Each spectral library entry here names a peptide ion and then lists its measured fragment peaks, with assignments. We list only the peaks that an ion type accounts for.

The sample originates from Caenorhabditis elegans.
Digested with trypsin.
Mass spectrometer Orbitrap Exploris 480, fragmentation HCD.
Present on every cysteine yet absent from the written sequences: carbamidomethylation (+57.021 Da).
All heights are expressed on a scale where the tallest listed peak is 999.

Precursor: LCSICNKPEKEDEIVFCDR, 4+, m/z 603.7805
120.08;198 imm(F) | 133.04;176 imm(C(cam)) | 175.12;282 y1 | 246.13;149 a2 | 274.12;263 b2
290.15;148 y2 | 299.12;114 y4++ | 343.15;104 b3-H2O | 361.15;144 b3 | 450.17;260 y3
597.24;999 y4 | 696.31;625 y5 | 713.67;250 y17+++ | 767.01;127 y18+++ | 768.85;195 y12++
802.36;389 b13++ | 809.40;128 y6 | 969.94;110 y15++ | 970.45;244 y15++ M+1 | 1017.47;89 y16-H2O++
Confidence: near certain, 99%

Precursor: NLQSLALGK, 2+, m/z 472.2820
129.10;87 y1-H2O | 130.09;22 y1-NH3 | 147.11;69 y1 | 183.11;175 internal-SL-H2O | 186.12;30 y2-H2O
200.14;999 a2 | 201.12;24 internal-SL | 204.13;219 y2 | 211.11;21 b2-NH3 | 216.10;23 internal-QS
228.13;172 b2 | 242.15;46 internal-LQ | 272.16;79 internal-SLA | 317.22;149 y3 | 329.18;36 internal-LQS
339.17;41 b3-NH3 | 349.71;52 y7-H2O++ | 356.19;55 b3 | 385.24;24 internal-SLAL | 388.25;154 y4
400.22;84 internal-QSLA | 406.75;21 y8-NH3++ | 463.76;15 precursor-NH3++ | 501.34;80 y5 | 588.37;382 y6
698.41;98 y7-H2O | 699.40;332 y7-NH3 | 716.43;473 y7 | 829.52;28 y8
Confidence: near certain, 99%

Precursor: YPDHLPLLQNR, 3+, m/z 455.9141
136.07;999 imm(Y) | 158.09;39 y1-NH3 | 175.12;80 y1 | 183.15;254 internal-LP-CO | 211.14;150 internal-LP
223.15;41 internal-HL-CO | 251.15;47 internal-HL | 253.09;74 internal-DH | 257.11;40 b4++ | 289.16;66 y2
350.14;211 internal-PDH | 370.72;170 y6++ | 400.19;55 y3-NH3 | 417.22;303 y3 | 463.23;156 internal-PDHL
485.21;91 a4 | 495.80;46 y8++ | 513.20;171 b4 | 530.30;454 y4 | 598.30;62 a5
601.83;61 y10++ | 602.33;70 y10++ M+1 | 626.29;140 b5 | 643.38;159 y5 | 723.42;53 y6-NH3
740.44;731 y6 | 836.43;49 b7 | 853.52;92 y7
Confidence: near certain, 99%